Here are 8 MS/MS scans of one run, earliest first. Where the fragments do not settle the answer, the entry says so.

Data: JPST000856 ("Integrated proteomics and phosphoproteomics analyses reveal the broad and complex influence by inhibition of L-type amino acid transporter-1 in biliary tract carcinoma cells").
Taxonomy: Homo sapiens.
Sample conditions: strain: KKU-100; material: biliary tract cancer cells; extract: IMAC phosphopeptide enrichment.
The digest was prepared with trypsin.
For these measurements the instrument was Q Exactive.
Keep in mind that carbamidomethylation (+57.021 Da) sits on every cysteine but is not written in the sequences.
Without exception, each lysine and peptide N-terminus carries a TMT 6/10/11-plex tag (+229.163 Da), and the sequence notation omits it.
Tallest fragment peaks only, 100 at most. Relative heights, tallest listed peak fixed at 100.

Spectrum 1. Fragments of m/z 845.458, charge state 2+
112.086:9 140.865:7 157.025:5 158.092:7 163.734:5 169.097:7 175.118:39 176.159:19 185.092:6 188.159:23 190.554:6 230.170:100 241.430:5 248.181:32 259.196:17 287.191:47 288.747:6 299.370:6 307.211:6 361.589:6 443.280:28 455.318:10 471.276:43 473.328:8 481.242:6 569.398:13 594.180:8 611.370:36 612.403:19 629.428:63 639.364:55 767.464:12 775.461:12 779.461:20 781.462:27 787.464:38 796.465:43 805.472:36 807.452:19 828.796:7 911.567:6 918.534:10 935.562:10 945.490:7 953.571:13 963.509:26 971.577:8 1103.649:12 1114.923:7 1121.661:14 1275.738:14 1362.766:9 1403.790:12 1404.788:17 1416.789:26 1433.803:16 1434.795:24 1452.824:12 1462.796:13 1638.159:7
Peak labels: 175.118: y1 +R; 629.428: y3 +PK; 287.191: b1 +G; 471.276: b3 +PS; 639.364: b5 +PA; 807.452: b7 +PA; 158.092: y1-NH3; 612.403: y3-NH3; 953.571: y7-H3PO4; 1121.661: y9-H3PO4; 963.509: b9-H3PO4; 259.196: a1; 443.280: a3; 611.370: a5; 779.461: a7; 796.465: precursor-H3PO4^2+; 112.086: imm. R-NH3; 230.170: intact tag
Proposed sequence: GPSPAPASS[Phospho]PKR (prob. 0.95)
Monoisotopic mass: 1688.9017 Da
Bond coverage: 6 of 11

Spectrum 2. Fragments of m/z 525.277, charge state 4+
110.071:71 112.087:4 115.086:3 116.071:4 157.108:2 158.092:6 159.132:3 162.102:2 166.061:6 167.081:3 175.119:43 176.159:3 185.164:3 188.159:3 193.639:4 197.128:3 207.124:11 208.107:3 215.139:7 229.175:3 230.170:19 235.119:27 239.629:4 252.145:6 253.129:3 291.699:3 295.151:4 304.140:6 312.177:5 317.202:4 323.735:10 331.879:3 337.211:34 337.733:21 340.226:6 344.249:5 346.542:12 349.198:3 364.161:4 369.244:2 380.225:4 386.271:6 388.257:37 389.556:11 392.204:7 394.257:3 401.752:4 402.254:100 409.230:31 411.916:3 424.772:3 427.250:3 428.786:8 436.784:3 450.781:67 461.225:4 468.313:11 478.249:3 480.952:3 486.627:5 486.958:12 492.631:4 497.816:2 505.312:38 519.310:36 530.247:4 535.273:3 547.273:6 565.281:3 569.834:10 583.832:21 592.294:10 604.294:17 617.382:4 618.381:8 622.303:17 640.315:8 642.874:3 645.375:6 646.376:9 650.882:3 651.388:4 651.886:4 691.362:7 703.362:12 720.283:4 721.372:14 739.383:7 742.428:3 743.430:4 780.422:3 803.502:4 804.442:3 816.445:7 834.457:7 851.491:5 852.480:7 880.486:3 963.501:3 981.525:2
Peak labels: 175.119: y1 +R; 312.177: y2 +H; 409.230: y3 +P; 720.283: y6 +GSS[Phospho]; 317.202: b1 +S; 337.733: b2^2+ +K; 803.502: b3 +E; 402.254: b3^2+; 450.781: b4^2+ +P; 519.310: b5^2+ +H; 346.542: b5^3+; 583.832: b6^2+ +E; 389.556: b6^3+; 427.250: b7^3+ +L; 157.108: y1-H2O; 158.092: y1-NH3; 295.151: y2-NH3; 392.204: y3-NH3; 478.249: y4-H3PO4; 239.629: y4-H3PO4^2+; 565.281: y5-H3PO4; 622.303: y6-H3PO4; 721.372: y7-H3PO4; 834.457: y8-H3PO4; 963.501: y9-H3PO4; 207.124: PH-CO internal; 235.119: PH internal; 364.161: EPH internal; 110.071: imm. H; 112.087: imm. R-NH3; 230.170: intact tag
Proposed sequence: SKEPHELVGSS[Phospho]PHR (prob. 0.95)
Monoisotopic mass: 2097.0774 Da
Bond coverage: 11 of 13

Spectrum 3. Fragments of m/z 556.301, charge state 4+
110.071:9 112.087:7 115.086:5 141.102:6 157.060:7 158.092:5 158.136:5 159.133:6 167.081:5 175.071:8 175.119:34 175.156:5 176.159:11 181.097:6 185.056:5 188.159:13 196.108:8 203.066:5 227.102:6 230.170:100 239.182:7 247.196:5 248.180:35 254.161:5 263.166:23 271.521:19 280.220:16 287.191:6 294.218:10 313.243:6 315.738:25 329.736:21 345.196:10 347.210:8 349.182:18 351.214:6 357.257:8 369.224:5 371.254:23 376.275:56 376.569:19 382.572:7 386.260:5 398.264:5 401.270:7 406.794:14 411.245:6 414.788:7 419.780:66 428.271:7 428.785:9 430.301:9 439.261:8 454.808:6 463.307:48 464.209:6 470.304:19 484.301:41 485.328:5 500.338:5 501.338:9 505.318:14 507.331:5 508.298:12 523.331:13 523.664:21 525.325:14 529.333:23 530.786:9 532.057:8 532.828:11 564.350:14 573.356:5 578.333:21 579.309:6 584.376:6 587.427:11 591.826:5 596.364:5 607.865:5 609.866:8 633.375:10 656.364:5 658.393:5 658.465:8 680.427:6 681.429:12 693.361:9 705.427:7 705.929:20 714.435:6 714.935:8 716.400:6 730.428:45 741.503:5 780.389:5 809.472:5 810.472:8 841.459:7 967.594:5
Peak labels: 175.119: y1 +R; 428.271: y3 +PR; 525.325: y4 +P; 263.166: y4^2+; 596.364: y5 +A; 347.210: y6^2+ +P; 287.191: b1 +G; 741.503: b3 +PK; 371.254: b3^2+; 419.780: b4^2+ +P; 967.594: b5 +E; 484.301: b5^2+; 532.828: b6^2+ +P; 609.866: b8^2+ +PG; 158.092: y1-NH3; 411.245: y3-NH3; 508.298: y4-NH3; 530.786: y11-H3PO4^2+; 579.309: y12-H3PO4^2+; 716.400: b11-H3PO4^2+; 351.214: PPR internal; 112.087: imm. R-NH3; 230.170: intact tag
Proposed sequence: GPKPEPPGSGS[Phospho]PAPPRR (prob. 0.65); else GPKPEPPGS[Phospho]GSPAPPRR (prob. 0.35)
The peaks do not settle the modification site.

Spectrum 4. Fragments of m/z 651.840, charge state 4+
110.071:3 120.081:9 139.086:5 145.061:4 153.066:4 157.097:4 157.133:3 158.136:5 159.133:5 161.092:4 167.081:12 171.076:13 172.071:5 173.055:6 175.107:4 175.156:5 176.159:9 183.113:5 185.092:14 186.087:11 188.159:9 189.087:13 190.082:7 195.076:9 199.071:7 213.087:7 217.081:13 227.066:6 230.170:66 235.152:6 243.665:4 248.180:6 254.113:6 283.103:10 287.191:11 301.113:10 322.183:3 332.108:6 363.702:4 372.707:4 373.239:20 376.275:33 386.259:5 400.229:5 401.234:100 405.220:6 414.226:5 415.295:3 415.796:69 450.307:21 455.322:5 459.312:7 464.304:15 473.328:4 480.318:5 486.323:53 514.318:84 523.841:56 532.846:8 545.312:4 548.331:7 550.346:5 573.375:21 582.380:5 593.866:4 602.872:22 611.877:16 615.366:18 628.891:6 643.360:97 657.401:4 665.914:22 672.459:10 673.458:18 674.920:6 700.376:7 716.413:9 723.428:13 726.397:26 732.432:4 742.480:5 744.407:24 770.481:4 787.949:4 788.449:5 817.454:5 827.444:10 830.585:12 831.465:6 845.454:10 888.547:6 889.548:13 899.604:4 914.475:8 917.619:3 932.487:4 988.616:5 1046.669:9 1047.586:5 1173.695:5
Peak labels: 376.275: y1 +K; 830.585: y3 +PK; 415.796: y3^2+; 287.191: b1 +G; 401.234: b2 +N; 514.318: b3 +I; 643.360: b4 +E; 744.407: b5 +T; 845.454: b6 +T; 932.487: b7 +S; 899.604: y4-H3PO4; 450.307: y4-H3PO4^2+; 1046.669: y5-H3PO4; 523.841: y5-H3PO4^2+; 573.375: y6-H3PO4^2+; 665.914: y8-H3PO4^2+; 723.428: y9-H3PO4^2+; 787.949: y10-H3PO4^2+; 831.465: y11-H3PO4^2+; 726.397: b5-H2O; 827.444: b6-H2O; 914.475: b7-H2O; 373.239: a2; 486.323: a3; 615.366: a4; 716.413: a5; 817.454: a6; 145.061: DG-CO internal; 161.092: TS-CO internal; 171.076: TS-H2O internal; 173.055: DG internal; 186.087: GQ internal; 189.087: TS internal; 199.071: SE-H2O internal; 217.081: SE internal; 301.113: DGQ internal; 332.108: SED internal; 120.081: imm. F; 230.170: intact tag; 788.449: y10-H3PO4^2+ iso1
Proposed sequence: GNIETTSEDGQVFS[Phospho]PKK (prob. 0.90)
Monoisotopic mass: 2603.3452 Da
Bond coverage: 9 of 16

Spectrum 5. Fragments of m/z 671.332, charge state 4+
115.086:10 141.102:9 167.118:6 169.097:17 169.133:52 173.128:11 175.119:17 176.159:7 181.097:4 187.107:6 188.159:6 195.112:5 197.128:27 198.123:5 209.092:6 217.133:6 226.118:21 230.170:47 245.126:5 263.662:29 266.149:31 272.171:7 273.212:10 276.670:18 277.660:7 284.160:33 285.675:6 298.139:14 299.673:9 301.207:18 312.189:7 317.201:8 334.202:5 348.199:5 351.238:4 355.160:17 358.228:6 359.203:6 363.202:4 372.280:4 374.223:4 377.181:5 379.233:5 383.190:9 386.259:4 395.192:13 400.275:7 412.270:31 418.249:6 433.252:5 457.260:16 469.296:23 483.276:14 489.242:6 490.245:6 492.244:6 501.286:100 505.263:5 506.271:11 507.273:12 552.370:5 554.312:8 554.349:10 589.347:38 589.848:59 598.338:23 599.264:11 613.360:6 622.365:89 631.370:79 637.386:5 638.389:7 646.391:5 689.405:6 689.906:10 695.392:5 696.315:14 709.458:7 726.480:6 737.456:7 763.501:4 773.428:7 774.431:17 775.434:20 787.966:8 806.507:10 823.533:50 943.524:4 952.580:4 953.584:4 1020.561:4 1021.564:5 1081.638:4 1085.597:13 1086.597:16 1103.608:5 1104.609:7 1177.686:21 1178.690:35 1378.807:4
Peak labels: 175.119: y1 +R; 359.203: y3 +PS; 696.315: y5 +RT[Phospho]; 301.207: b1 +A; 358.228: b2 +G; 505.263: b3 +M[Oxidation]; 245.126: y2-NH3; 598.338: y5-H3PO4; 299.673: y5-H3PO4^2+; 695.392: y6-H3PO4; 348.199: y6-H3PO4^2+; 433.252: y8-H3PO4^2+; 273.212: a1; 230.170: intact tag
Proposed sequence: AGM[Oxidation]SSNQSISSPVLDAVPRT[Phospho]PSR (prob. 0.85)
Monoisotopic mass: 2681.3047 Da
Bond coverage: 6 of 22
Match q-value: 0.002

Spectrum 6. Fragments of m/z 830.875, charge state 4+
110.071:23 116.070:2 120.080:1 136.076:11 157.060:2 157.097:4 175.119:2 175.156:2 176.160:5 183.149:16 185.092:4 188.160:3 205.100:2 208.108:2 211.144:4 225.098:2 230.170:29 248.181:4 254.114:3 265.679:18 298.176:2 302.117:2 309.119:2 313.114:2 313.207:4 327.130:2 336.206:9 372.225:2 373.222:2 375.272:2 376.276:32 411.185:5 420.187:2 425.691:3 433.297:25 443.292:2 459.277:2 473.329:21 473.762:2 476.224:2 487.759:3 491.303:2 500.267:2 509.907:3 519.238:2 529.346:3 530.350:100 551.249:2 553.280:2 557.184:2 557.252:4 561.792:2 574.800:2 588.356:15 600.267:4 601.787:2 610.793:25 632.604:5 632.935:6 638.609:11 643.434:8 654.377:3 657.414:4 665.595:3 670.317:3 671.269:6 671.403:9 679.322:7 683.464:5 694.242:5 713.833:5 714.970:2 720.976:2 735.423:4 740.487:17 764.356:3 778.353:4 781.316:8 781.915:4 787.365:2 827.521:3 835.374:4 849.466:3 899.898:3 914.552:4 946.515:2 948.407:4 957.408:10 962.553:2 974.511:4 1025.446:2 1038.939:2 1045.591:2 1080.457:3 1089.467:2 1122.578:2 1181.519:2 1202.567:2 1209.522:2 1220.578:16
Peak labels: 376.276: y1 +K; 433.297: y2 +G; 530.350: y3 +P; 265.679: y3^2+; 643.434: y4 +L; 740.487: y5 +P; 827.521: y6 +S; 914.552: y7 +S; 1045.591: y8 +M; 443.292: b2 +GR; 671.403: b4 +LD; 336.206: b4^2+; 974.511: b7 +SSE; 487.759: b7^2+; 553.280: b8^2+ +M; 1220.578: b9 +D; 610.793: b9^2+; 679.322: b10^2+ +H; 671.269: b15^3+; 654.377: b4-NH3; 1202.567: b9-H2O; 601.787: b9-H2O^2+; 670.317: b10-H2O^2+; 713.833: b11-H3PO4^2+; 778.353: b12-H3PO4^2+; 835.374: b13-H3PO4^2+; 899.898: b14-H3PO4^2+; 957.408: b15-H3PO4^2+; 1038.939: b16-H3PO4^2+; 1089.467: b17-H3PO4^2+; 946.515: a7; 157.097: SP-CO internal; 183.149: PL-CO internal; 185.092: SP internal; 211.144: PL internal; 298.176: SPL internal; 110.071: imm. H; 136.076: imm. Y; 230.170: intact tag
Proposed sequence: GRLDSSEMDHS[Phospho]ENEDYTMSSPLPGK (prob. 0.99)
Monoisotopic mass: 3319.4780 Da
Bond coverage: 15 of 24

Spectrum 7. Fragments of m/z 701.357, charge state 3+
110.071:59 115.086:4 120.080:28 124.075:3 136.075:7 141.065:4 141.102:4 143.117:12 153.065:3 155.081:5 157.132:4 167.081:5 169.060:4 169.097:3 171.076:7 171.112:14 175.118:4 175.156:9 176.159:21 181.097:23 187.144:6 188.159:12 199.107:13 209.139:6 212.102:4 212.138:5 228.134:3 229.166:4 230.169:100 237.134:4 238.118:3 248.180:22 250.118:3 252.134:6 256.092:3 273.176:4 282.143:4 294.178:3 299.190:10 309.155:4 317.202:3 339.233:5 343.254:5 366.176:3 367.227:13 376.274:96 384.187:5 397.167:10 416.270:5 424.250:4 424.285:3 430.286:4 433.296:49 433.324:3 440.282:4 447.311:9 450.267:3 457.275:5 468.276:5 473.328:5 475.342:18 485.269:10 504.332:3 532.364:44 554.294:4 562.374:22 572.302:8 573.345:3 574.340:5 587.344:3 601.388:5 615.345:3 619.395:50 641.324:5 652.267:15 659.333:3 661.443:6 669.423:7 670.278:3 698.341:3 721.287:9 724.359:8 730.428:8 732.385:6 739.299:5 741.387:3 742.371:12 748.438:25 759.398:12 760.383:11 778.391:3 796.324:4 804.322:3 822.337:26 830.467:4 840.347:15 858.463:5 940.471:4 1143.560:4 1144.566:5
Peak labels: 376.274: y1 +K; 475.342: y2 +V; 562.374: y3 +S; 619.395: y4 +G; 748.438: y5 +E; 397.167: b1 +S[Phospho]; 670.278: b3 +WS; 273.176: y3-NH3^2+; 601.388: y4-H2O; 730.428: y5-H2O; 485.269: b2-H3PO4; 572.302: b3-H3PO4; 652.267: b3-H2O; 659.333: b4-H3PO4; 739.299: b4-H2O; 760.383: b5-H3PO4; 840.347: b5-H2O; 1143.560: b10-H3PO4; 228.134: GGI internal; 384.187: PTAGG internal; 230.169: intact tag; 1144.566: b10-H3PO4 iso1
Proposed sequence: S[Phospho]WSSTPTAGGIEGSVK (prob. 0.85); else SWS[Phospho]STPTAGGIEGSVK (prob. 0.10)
The peaks do not settle the modification site.
Monoisotopic mass: 2101.0498 Da
Bond coverage: 7 of 15

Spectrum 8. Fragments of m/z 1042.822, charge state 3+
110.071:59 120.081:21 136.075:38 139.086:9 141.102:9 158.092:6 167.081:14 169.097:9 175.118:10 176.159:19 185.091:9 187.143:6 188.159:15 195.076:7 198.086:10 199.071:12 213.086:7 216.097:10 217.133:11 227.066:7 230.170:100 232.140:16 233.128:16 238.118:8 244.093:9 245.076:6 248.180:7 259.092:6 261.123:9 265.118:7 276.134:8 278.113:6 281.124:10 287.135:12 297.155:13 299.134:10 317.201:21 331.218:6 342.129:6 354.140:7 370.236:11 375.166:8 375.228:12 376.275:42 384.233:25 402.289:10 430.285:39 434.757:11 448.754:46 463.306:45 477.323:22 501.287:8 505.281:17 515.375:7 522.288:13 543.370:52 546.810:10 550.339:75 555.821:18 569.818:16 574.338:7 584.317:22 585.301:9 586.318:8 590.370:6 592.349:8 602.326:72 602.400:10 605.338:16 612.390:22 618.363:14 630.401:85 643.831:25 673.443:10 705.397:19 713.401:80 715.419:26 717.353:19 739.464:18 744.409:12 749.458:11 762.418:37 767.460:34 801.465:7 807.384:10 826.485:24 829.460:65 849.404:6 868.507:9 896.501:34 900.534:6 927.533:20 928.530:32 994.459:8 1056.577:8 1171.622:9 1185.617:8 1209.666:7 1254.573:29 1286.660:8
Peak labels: 376.275: y1 +K; 463.306: y2 +S; 550.339: y3 +S; 713.401: y4 +Y; 826.485: y5 +L; 927.533: y6 +T; 1056.577: y7 +E; 1185.617: y8 +E; 317.201: b1 +S; 430.285: b2 +L; 543.370: b3 +L; 630.401: b4 +S; 767.460: b5 +H; 384.233: b5^2+; 896.501: b6 +E; 448.754: b6^2+; 522.288: b7^2+ +F; 1171.622: b8 +Q; 586.318: b8^2+; 1286.660: b9 +D; 643.831: b9^2+; 612.390: b4-H2O; 375.228: b5-H2O^2+; 807.384: b12-H3PO4^2+; 402.289: a2; 515.375: a3; 739.464: a5; 868.507: a6; 216.097: QD-CO internal; 227.066: DE-H2O internal; 244.093: QD internal; 245.076: DE internal; 259.092: EE internal; 276.134: FQ internal; 354.140: SHE internal; 110.071: imm. H; 120.081: imm. F; 136.075: imm. Y; 230.170: intact tag
Proposed sequence: SLLSHEFQDET[Phospho]DTEEETLYSSK (prob. 0.55); else SLLSHEFQDETDT[Phospho]EEETLYSSK (prob. 0.45)
The peaks do not settle the modification site.